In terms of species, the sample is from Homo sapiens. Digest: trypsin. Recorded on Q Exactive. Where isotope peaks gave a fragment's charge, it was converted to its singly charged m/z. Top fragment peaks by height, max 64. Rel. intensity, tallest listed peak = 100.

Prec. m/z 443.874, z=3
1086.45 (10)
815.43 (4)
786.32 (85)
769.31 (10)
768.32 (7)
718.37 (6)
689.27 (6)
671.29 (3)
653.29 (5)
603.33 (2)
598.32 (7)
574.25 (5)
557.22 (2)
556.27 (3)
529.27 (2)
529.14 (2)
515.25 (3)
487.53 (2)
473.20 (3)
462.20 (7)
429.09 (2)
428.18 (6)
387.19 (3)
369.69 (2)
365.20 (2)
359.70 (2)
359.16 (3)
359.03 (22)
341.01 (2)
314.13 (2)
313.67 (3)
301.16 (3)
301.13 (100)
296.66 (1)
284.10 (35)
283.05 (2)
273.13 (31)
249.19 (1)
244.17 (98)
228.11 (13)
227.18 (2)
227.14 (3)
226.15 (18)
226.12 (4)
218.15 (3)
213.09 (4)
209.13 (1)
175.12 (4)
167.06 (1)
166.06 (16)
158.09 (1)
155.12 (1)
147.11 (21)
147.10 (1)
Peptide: YHPDTNKDDPK [85%] or anything else [15%]
Molecular formula: C57H84N16O21; Theoretical neutral mass: 1328.5997 Da; Backbone bonds with an ion: 3 of 10; Organism: Homo sapiens; Precursor neutral mass: 1328.600 Da
Interpreted peaks: 301.13 b2; 244.17 y2; 273.13 a2; 147.11 y1; 226.15 y2-H2O; 1086.45 b9; 428.18 PDTN internal; 213.09 PD internal; 473.20 NKDD internal; 227.14 y2-NH3; 359.16 KDD internal; 515.25 y9^2; 556.27 PDTNK internal; 314.13 PDT internal